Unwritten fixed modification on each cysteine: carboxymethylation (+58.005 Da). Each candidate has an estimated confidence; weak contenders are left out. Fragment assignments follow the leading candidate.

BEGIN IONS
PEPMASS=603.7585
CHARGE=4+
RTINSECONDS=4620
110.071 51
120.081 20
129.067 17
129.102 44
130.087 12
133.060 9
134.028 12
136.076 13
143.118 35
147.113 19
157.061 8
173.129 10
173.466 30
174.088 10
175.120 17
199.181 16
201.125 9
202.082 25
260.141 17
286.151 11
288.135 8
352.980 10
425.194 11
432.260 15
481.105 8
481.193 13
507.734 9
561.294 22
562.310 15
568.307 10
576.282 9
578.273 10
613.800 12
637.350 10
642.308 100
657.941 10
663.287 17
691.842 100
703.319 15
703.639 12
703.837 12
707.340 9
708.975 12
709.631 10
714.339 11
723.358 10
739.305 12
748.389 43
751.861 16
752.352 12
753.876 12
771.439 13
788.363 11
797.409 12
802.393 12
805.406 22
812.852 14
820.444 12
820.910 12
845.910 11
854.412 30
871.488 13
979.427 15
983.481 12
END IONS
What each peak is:
Imm-H 110.071
y5 561.294
Imm-F 120.081
y16+++ 663.287
a2 260.141
y1 175.120
y8 979.427
y4 432.260
y13++ 812.852
y12++ 739.305
y17+++ 708.975
b3 425.194
b6 788.363
b2 288.135
Possible peptides:
* TWHPEHFVCTHCQEEIGSR (0.90)
Chemical formula: C103H146N30O34S2 | Monoisotopic mass: 2411.0059 Da | Precursor mass error: -0.4 ppm | Intensity explained: 21% | Bond coverage: 8 of 18 | Source protein: Paxillin (PXN, P49023) | Position in protein: 376-394 | Species: Homo sapiens | Measured neutral mass: 2411.005 Da

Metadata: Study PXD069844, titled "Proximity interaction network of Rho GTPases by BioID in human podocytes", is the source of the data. Derived from Homo sapiens. Conditions of this sample: material: immortalized podocytes, streptavidin pulldown; treatment: BioID bait Cdc42; genotype: wild type. Proteins were cut into peptides with trypsin. The mass spectrometer used for acquisition was Orbitrap Fusion.